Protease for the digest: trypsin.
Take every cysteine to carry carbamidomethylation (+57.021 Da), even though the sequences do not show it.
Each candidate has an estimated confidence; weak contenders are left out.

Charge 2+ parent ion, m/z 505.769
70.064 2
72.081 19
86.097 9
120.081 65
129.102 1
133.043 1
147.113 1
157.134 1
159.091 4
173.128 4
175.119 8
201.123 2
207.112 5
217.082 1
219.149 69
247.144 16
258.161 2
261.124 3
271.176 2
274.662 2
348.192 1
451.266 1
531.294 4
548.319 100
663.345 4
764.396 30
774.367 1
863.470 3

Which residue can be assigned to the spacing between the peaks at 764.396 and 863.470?
Here the gap is 99.074, a match for valine (V) with its residue mass of 99.068.

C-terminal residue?
Arginine [R].

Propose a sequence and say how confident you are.
FVTDPYIR
Confidence in the match: 99%

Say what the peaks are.
70.064: P immonium
72.081: V immonium
86.097: L/I immonium
120.081: F immonium
173.128: int(VT-CO)
175.119: y1
201.123: int(VT)
217.082: int(TD)
219.149: a2
247.144: b2
261.124: int(PY)
271.176: y2-NH3
274.662: y4(2+)
348.192: b3
451.266: y3
531.294: y4-NH3
548.319: y4
663.345: y5
764.396: y6
863.470: y7

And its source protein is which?
Branched-chain amino acid aminotransferase (SMACR_01473, A0A8S8ZVB6), residues 44 to 51.

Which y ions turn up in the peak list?
y1, y3, y4, y5, y6 and y7.